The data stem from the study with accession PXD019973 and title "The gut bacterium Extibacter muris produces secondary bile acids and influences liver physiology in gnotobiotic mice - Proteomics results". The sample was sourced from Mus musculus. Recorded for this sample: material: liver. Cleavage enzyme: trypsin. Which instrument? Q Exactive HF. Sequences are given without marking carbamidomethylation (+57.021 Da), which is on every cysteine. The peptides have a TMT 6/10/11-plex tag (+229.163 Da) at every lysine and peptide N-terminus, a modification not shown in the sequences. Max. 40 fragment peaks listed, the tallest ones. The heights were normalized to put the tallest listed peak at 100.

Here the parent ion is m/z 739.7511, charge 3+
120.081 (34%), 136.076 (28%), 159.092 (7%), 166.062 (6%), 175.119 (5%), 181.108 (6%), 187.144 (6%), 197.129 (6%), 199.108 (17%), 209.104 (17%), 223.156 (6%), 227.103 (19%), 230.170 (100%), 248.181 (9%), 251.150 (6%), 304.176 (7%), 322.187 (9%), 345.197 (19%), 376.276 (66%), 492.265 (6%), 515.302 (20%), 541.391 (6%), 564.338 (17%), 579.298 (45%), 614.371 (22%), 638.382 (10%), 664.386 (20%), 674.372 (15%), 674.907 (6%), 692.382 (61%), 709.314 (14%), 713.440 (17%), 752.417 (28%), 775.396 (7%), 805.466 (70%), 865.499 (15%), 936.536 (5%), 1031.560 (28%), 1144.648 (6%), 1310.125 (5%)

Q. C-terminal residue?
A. It is lysine (K).

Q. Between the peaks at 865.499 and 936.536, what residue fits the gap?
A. Spacing 71.037 -> alanine (A), residue mass 71.037.

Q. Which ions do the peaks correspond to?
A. y1 at 376.276; y3 at 564.338; y5 at 752.417; y6 at 865.499; y7 at 936.536; b1 at 345.197; b2 at 492.265; b3 at 579.298; b4 at 692.382; b5 at 805.466; b7 at 1031.560; b8 at 1144.648; b4-H2O at 674.372; a4 at 664.386; internal HA-CO at 181.108; internal PE-CO at 199.108; internal HA at 209.104; internal LH-CO at 223.156; internal PE at 227.103; internal LH at 251.150; internal LHA at 322.187; immonium F at 120.081; whole tag at 230.170

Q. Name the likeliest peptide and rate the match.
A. DFSLLPELHALSTGMK
Match probability: 0.99

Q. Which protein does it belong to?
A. Peroxisomal acyl-coenzyme A oxidase 2 (Acox2, Q9QXD1), residues 379 to 394.

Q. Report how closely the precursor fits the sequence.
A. With a calculated m/z of 739.7500, the error comes to +1.5 ppm.

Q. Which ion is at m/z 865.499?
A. The ion y6 gives the peak at m/z 865.499; it corresponds to the last 6 residues (LSTGMK), charge 1+.